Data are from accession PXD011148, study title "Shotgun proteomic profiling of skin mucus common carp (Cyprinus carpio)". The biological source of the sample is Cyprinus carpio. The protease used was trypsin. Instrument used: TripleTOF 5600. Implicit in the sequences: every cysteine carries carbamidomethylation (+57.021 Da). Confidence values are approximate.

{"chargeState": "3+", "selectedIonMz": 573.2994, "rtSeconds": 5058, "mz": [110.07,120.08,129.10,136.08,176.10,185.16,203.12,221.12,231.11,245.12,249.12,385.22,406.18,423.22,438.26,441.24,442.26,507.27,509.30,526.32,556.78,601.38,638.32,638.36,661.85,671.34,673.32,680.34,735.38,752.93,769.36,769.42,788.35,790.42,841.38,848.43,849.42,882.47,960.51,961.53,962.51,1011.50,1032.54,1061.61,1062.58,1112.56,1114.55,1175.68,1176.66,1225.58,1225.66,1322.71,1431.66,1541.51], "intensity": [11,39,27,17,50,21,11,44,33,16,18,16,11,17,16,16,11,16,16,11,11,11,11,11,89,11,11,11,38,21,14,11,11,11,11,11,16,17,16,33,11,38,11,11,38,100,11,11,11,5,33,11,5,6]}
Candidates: {"FTFPLTELMEAYKK": "99%"}
Formula: C82H124N16O22S
Error: -1.9 ppm
Backbone bonds with an ion: 8 of 13
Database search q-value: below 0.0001
Species: Cyprinus carpio
Fragment annotation:
120.08,F immonium
129.10,y1-H2O
136.08,Y immonium
221.12,a2
231.11,b2-H2O
249.12,b2
438.26,y3
509.30,y4
556.78,y9++
661.85,y11++
735.38,y12++
882.47,y7
1011.50,y8
1112.56,y9
1225.66,y10
1322.71,y11